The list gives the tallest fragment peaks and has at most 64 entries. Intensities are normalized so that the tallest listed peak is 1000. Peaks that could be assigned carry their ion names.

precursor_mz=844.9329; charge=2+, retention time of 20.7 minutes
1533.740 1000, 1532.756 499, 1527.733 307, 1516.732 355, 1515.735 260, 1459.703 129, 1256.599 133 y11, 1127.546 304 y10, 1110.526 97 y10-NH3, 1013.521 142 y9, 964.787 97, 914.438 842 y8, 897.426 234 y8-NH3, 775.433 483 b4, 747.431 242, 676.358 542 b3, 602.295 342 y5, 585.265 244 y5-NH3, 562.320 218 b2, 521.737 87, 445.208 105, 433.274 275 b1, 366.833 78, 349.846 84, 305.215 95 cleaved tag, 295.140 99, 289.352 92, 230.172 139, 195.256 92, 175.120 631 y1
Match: (+304.21)-QENVPSQPSQDR [99%]
Cleavages seen: 6 of 11; Neutral mass: 1687.851 Da

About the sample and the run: In terms of species, the sample is from Mus musculus. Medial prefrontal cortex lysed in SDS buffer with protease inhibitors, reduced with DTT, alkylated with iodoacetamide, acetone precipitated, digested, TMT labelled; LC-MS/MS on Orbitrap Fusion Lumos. Recorded for this sample: material: medial prefrontal cortex. Proteins were cut into peptides with trypsin. Note that the instrument was Orbitrap Fusion Lumos.